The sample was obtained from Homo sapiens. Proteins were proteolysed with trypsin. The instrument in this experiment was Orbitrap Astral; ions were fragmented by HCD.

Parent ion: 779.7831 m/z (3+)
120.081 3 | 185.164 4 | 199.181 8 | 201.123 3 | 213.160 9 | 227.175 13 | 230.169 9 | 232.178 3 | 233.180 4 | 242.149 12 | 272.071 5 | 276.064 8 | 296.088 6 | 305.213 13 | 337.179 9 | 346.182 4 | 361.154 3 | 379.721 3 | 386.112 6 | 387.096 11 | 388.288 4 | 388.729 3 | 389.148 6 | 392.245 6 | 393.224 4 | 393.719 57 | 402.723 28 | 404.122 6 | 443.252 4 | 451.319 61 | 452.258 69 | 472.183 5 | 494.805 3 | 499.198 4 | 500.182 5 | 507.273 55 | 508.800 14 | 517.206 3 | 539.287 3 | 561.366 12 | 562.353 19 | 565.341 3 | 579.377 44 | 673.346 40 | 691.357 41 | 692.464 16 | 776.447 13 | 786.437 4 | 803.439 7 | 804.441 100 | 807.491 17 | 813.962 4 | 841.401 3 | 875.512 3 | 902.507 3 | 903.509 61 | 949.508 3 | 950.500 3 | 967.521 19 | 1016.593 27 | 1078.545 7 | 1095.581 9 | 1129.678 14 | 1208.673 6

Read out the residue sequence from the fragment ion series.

Neutral precursor mass: 2336.327 Da, from m/z 779.7831 at charge 3+.

Beginning at water plus a proton (19.018), read the y ions from the C-terminus:
y1 451.319: +432.301 = K(+304.21)
y2 579.377: +128.058 = Q
y3 692.464: +113.087 = L/I
y4 807.491: +115.027 = D
y5 967.521: +160.030 = C(+57.02)
y6 1095.581: +128.060 = Q
y7 1208.673: +113.092 = L/I
MH+ exceeds the last y ion by 1128.66, corresponding to a stretch of undetermined residues

Start at 1.007 (a proton) and follow the b series from the N-terminus:
b1 392.245: +391.238 = S with the terminal +304.21
b2 507.273: +115.028 = D
b4 691.357: +184.084 = a gap (could be P + S, in either order)
b5 804.441: +113.084 = L/I
b6 903.509: +99.068 = V
b7 1016.593: +113.084 = L/I
b8 1129.678: +113.085 = L/I

The steps fix (tmtpro)-SD<gap 184.084>LVLLLQC(cam)DLQK(tmtpro), where a mass stands for residues that they leave open. Leu and Ile weigh the same, so both are written L.

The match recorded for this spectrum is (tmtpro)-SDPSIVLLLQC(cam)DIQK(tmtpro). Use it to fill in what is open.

Gap 184.084 -> PS (184.085)
Total: 2336.327 Da calculated, 2336.327 Da from the precursor.

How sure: 0.99
Ions assigned: 185.164 internal IV-CO; 199.181 internal LL-CO; 201.123 internal SI; 213.160 internal IV; 227.175 internal LL; 242.149 internal LQ; 276.064 internal C(cam)D; 305.213 whole tag; 389.148 internal C(cam)DI; 392.245 b1; 404.122 internal QC(cam)D; 451.319 y1; 507.273 b2; 517.206 internal LQC(cam)D; 539.287 y6-H2O²⁺; 561.366 y2-H2O; 562.353 y2-NH3; 579.377 y2; 673.346 b4-H2O; 691.357 b4; 692.464 y3; 776.447 a5; 786.437 b5-H2O; 804.441 b5; 807.491 y4; 875.512 a6; 903.509 b6; 949.508 y5-H2O; 950.500 y5-NH3; 967.521 y5; 1016.593 b7; 1078.545 y6-NH3; 1095.581 y6; 1129.678 b8; 1208.673 y7